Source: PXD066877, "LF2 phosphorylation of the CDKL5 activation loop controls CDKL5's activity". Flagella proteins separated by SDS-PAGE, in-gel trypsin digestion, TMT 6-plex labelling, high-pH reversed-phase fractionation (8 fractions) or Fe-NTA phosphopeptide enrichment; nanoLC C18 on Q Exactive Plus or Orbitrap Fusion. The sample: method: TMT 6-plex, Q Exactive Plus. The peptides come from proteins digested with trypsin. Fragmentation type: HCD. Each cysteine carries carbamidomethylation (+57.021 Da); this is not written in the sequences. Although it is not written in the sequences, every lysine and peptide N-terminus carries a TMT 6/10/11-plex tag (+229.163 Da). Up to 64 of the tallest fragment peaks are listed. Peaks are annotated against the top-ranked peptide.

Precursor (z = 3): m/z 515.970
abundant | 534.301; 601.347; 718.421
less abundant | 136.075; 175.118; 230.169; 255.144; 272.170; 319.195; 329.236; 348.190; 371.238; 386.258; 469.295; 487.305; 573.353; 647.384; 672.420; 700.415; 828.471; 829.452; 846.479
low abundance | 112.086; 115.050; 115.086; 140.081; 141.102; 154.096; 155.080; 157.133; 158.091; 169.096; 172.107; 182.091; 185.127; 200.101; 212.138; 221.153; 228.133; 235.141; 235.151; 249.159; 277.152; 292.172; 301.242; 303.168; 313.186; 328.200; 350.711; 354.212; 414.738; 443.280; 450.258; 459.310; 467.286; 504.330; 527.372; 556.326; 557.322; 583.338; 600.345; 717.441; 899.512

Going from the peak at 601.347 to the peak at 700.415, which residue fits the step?
Observed 99.068, residue mass 99.068, matched to valine (V).

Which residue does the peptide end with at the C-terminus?
Arginine, written R.

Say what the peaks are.
112.086: R-NH3 immonium, 136.075: Y immonium, 157.133: internal AL-CO, 158.091: y1-NH3, 172.107: internal QA-CO, 175.118: y1, 185.127: internal AL, 200.101: internal QA, 228.133: internal VQ, 230.169: cleaved tag, 249.159: internal LY-CO, 255.144: y2-NH3, 272.170: y2, 277.152: internal LY, 301.242: a1, 313.186: internal QAL, 329.236: b1, 348.190: internal ALY, 354.212: y3-NH3, 371.238: y3, 386.258: b2, 459.310: a3, 469.295: b3-H2O, 487.305: b3, 534.301: y4, 573.353: a4, 583.338: b4-H2O, 601.347: b4, 647.384: y5, 672.420: a5, 700.415: b5, 718.421: y6, 828.471: b6, 829.452: y7-NH3, 846.479: y7, 899.512: b7

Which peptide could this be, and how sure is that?
VGTNVQALYVPR (prob. 0.99)

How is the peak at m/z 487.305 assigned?
Ion b3 is the peak at m/z 487.305: the first 3 residues (VGT), charge 1+.

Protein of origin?
Uncharacterized protein (CHLRE_09g392867v5, A0A2K3DCH9), residues 2711 to 2722 (shared; other genes: 1).

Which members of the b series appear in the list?
b1, b2, b3, b4, b5, b6 and b7.